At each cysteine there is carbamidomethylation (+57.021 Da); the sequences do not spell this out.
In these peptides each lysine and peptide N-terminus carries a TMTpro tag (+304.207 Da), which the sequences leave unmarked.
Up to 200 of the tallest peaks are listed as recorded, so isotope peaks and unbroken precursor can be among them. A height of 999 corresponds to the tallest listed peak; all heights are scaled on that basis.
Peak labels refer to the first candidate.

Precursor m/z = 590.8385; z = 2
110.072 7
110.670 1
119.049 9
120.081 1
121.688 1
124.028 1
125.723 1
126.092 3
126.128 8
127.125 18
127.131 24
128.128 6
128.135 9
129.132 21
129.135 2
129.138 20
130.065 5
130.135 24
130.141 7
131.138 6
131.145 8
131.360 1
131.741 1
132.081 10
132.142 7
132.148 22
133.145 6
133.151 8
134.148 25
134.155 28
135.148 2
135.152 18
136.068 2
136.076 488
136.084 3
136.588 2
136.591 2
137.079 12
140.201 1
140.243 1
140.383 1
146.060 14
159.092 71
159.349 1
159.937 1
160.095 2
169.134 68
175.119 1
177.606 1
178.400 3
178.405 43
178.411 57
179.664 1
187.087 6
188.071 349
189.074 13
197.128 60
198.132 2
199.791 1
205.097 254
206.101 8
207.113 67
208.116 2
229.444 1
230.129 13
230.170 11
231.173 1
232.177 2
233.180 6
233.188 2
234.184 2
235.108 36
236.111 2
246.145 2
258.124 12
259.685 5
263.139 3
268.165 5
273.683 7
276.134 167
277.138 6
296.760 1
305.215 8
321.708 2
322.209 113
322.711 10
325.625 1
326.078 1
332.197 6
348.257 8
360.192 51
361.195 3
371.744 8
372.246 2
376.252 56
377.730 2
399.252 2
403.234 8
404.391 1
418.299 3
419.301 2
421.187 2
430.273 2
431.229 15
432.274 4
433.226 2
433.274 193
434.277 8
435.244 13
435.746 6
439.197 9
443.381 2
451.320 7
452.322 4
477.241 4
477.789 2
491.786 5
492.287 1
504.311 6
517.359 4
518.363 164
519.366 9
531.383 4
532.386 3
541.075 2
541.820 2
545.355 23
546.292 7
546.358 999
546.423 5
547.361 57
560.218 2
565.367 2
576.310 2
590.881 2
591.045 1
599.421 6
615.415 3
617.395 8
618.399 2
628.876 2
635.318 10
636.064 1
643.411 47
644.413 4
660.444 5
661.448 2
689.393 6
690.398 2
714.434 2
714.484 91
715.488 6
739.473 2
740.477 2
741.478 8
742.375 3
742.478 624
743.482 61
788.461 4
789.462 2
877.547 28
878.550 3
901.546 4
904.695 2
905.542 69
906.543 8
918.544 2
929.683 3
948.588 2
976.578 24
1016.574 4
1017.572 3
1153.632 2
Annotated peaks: 205.10 y1+, 276.13 y2+, 439.20 y3+, 635.32 y5+, 376.25 b1+, 433.27 b2+, 546.36 b3+, 643.41 b4+, 742.48 b5+, 905.54 b6+, 976.58 b7+, 187.09 y1-H2O+, 258.12 y2-H2O+, 421.19 y3-H2O+, 348.26 a1+, 518.36 a3+, 615.42 a4+, 714.48 a5+, 877.55 a6+, 948.59 a7+, 169.13 internal-PV-CO, 197.13 internal-PV, 207.11 internal-YA-CO, 235.11 internal-YA, 263.14 internal-VY, 268.17 internal-GIP, 360.19 internal-PVY, 431.23 internal-PVYA, 136.08 imm. Y, 159.09 imm. W, 305.22 whole tag, 126.13 tag reporter, 127.13 tag reporter, 127.13 tag reporter, 128.13 tag reporter, 128.14 tag reporter, 129.13 tag reporter, 129.14 tag reporter, 129.14 tag reporter, 130.14 tag reporter, 130.14 tag reporter, 131.14 tag reporter, 131.15 tag reporter, 132.14 tag reporter, 132.15 tag reporter, 133.15 tag reporter, 133.15 tag reporter, 134.15 tag reporter, 134.16 tag reporter, 135.15 tag reporter, 135.15 tag reporter, 160.10 imm. W isotope, 198.13 internal-PV isotope, 206.10 y1+ isotope, 208.12 internal-YA-CO isotope, 236.11 internal-YA isotope, 277.14 y2+ isotope, 361.20 internal-PVY isotope, 434.28 b2+ isotope, 519.37 a3+ isotope, 547.36 b3+ isotope, 644.41 b4+ isotope, 715.49 a5+ isotope, 743.48 b5+ isotope, 878.55 a6+ isotope, 906.54 b6+ isotope
Best hit: AGIPVYAW (almost certain, 99%)
Formula: C52[13C]7H86N10[15N]2O13
Calculated mass: 1179.6613 Da
Mass error: +1.0 ppm
Explained intensity: 81%
Bonds covered: 7 of 7
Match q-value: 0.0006
Protein match: Adenosylhomocysteinase (AHCY, P23526)
Protein positions: 95-102
Species: Homo sapiens
Observed mass: 1179.662 Da

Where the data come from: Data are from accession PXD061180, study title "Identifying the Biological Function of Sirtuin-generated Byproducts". Taxonomy: Homo sapiens. Sample conditions: strain: HCT116; material: cell lysate; extract: soluble fraction after 48-58 °C heat gradient; multiplexed treatments: water control, O-acetyl-ADP-ribose, ADP-ribose, nicotinamide, NAD, AMP (1 mM each). The peptides result from digestion with trypsin. The spectra come from Orbitrap Fusion Lumos, and fragmentation was by HCD.